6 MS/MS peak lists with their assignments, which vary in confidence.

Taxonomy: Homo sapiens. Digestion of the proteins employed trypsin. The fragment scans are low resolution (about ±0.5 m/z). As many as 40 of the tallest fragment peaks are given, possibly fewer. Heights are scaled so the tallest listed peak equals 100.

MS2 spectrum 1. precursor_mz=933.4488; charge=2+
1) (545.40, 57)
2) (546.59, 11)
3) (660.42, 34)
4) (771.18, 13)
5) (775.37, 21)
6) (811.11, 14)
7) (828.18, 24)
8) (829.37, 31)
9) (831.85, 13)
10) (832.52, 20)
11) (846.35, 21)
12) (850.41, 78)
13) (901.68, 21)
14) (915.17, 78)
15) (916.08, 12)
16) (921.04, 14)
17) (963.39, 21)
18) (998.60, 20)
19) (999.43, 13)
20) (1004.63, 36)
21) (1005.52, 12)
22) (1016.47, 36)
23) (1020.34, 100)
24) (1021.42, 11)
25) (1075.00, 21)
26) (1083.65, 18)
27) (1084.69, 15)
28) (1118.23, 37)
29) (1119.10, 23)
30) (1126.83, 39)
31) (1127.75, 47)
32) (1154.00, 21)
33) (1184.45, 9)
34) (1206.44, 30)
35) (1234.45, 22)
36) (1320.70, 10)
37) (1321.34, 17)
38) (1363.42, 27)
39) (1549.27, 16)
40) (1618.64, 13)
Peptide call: NTTWEDVGLW(+3.99)DPSLTK
Confidence in the match: 90%
Ions assigned: {"y5": 545.40, "y6 +D": 660.42, "y7 +W(+3.99)": 850.41, "y8 +L": 963.39, "y9 +G": 1020.34, "y11 +DV": 1234.45, "y12 +E": 1363.42, "y13(2+) +W": 775.37, "b7": 846.35, "b9 +GL": 1016.47, "b10 +W(+3.99)": 1206.44, "b11 +D": 1321.34, "b14 +PSL": 1618.64, "b7-H2O": 828.18, "b7-NH3": 829.37, "y5 iso1": 546.59, "y9 iso1": 1021.42}

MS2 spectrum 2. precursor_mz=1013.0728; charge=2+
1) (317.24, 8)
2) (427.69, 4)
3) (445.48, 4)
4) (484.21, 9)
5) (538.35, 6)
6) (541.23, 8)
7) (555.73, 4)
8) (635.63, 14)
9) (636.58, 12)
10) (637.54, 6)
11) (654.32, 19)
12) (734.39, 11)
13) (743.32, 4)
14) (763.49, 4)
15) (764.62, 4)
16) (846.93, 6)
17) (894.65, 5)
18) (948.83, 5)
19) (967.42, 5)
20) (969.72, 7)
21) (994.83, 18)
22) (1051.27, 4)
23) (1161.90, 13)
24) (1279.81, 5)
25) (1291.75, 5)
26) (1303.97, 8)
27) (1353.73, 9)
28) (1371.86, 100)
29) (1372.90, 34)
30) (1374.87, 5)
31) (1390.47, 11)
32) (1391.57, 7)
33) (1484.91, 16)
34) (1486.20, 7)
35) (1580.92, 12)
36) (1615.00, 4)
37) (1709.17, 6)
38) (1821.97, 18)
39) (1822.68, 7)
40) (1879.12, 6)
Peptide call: VVNVELPIEANLVW(+3.99)QLGK
Confidence in the match: 90%
Ions assigned: {"y3 +LGK": 317.24, "y4 +Q": 445.48, "y5 +W(+3.99)": 635.63, "y10": 1161.90, "y12 +PI": 1371.86, "y13 +L": 1484.91, "y13(2+)": 743.32, "b5": 541.23, "b6 +L": 654.32, "b12": 1291.75, "b14 +VW(+3.99)": 1580.92, "b15 +Q": 1709.17, "b16 +L": 1821.97, "b17 +G": 1879.12, "y12-H2O": 1353.73, "y6 or b7-NH3": 734.39, "y12 iso1": 1372.90}

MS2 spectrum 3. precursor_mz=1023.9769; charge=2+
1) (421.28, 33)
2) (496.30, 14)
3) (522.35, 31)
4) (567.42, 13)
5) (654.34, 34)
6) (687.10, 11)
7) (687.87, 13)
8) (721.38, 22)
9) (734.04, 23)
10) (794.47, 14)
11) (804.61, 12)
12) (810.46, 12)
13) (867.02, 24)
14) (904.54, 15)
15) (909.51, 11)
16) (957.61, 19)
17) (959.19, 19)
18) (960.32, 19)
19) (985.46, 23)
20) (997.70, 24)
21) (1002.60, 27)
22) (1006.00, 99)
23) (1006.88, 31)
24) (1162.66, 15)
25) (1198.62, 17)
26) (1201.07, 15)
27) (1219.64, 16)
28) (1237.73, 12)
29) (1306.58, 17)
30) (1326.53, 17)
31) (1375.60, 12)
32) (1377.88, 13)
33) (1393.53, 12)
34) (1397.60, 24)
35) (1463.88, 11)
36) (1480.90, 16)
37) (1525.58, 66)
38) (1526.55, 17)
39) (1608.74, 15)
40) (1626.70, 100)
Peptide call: (+26.02)-AAQQAASSSGQGQQAQTPTGF
Confidence in the match: 80%
Close rivals: none of these, probability 20%
Ions assigned: {"y4": 421.28, "y5 +T": 522.35, "y7 +AQ": 721.38, "y11": 1162.66, "y12 +G": 1219.64, "y13 +S": 1306.58, "y14 +S": 1393.53, "y15 +S": 1480.90, "b5": 496.30, "b6 +A": 567.42, "b7 +S": 654.34, "b13": 1198.62, "b14 +Q": 1326.53, "b15 +A": 1397.60, "b16 +Q": 1525.58, "b17 +T": 1626.70, "y14-H2O": 1375.60, "b9-H2O": 810.46, "b17-H2O": 1608.74, "a11": 985.46, "b16 iso1": 1526.55}

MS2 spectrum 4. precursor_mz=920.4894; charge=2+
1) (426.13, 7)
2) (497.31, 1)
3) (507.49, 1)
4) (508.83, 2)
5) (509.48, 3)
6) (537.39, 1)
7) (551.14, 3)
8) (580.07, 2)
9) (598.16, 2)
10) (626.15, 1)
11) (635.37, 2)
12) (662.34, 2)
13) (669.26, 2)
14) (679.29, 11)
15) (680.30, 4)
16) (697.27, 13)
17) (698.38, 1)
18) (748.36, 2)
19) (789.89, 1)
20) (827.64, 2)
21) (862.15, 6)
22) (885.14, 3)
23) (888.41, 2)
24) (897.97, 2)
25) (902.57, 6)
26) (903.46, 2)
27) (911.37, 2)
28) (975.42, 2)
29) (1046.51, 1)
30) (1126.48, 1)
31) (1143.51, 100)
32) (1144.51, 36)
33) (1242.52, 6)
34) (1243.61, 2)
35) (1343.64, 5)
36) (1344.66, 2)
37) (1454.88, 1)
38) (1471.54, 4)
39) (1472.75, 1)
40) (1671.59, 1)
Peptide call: APGE(+14.02)QTVPALNLQNAFR
Confidence in the match: 85%
Close rivals: none of these, probability 15%
Ions assigned: {"y5": 635.37, "y6 +L": 748.36, "y8 +LN": 975.42, "y10 +PA": 1143.51, "y11 +V": 1242.52, "y12 +T": 1343.64, "y13 +Q": 1471.54, "y16(2+) +PGE(+14.02)": 885.14, "b6": 598.16, "b7 +V": 697.27, "b7-H2O": 679.29, "a7": 669.26, "b7 iso1": 698.38, "y10 iso1": 1144.51, "y11 iso1": 1243.61, "y12 iso1": 1344.66}

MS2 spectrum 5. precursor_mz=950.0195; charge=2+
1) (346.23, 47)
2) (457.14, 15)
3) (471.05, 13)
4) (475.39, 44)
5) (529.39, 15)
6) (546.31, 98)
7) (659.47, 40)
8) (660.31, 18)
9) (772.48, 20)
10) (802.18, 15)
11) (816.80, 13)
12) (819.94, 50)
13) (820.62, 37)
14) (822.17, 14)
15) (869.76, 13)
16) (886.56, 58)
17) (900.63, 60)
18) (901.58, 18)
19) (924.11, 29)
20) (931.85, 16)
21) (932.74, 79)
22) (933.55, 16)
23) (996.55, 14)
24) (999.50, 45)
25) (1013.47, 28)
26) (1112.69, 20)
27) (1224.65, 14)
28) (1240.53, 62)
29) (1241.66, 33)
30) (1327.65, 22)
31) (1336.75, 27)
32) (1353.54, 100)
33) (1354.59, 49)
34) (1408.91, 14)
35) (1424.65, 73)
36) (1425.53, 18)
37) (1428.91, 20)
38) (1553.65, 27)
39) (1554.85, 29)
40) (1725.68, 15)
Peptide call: (+26.02)-FSPLTTNLINLLAENGR
Confidence in the match: 90%
Ions assigned: {"y3 +NGR": 346.23, "y4 +E": 475.39, "y5 +A": 546.31, "y6 +L": 659.47, "y7 +L": 772.48, "y8 +N": 886.56, "y9 +I": 999.50, "y10 +L": 1112.69, "y12 +TN": 1327.65, "y13 +T": 1428.91, "y15(2+) +PL": 819.94, "b4": 471.05, "b8": 900.63, "b9 +I": 1013.47, "b11 +NL": 1240.53, "b13 +LA": 1424.65, "b14 +E": 1553.65, "y4-H2O": 457.14, "y5-NH3": 529.39, "b9-NH3": 996.55, "b12-NH3": 1336.75, "y6 iso1": 660.31, "b8 iso1": 901.58, "b11 iso1": 1241.66, "b13 iso1": 1425.53}

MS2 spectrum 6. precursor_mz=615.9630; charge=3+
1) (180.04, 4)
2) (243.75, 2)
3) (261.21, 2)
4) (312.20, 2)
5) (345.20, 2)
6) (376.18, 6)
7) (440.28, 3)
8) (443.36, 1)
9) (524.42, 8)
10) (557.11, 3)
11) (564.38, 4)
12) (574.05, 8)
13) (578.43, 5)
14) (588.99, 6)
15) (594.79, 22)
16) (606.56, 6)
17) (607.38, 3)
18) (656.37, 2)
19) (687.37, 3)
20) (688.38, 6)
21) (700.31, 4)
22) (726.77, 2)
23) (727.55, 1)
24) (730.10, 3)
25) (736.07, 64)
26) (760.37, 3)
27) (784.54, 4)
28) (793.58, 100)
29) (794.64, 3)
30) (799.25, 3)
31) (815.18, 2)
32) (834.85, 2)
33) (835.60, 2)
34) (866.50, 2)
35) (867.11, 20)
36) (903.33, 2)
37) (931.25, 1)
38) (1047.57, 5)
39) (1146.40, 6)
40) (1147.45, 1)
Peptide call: IM(+15.99)DPNIVGSE(+14.02)HYDVAR
Confidence in the match: 85%
Close rivals: none of these, probability 15%
Ions assigned: {"y3 +VAR": 345.20, "y6 +HYD": 760.37, "y7 +E(+14.02)": 903.33, "y9 +GS": 1047.57, "y9(2+)": 524.42, "y10 +V": 1146.40, "y10(2+)": 574.05, "y12(2+) +NI": 687.37, "y13(2+) +P": 736.07, "y14(2+) +D": 793.58, "y15(2+) +M(+15.99)": 867.11, "y15(3+)": 578.43, "b2 +IM(+15.99)": 261.21, "b3 +D": 376.18, "b6 +PNI": 700.31, "b7 +V": 799.25, "y14-H2O(2+)": 784.54, "y10 iso1": 1147.45}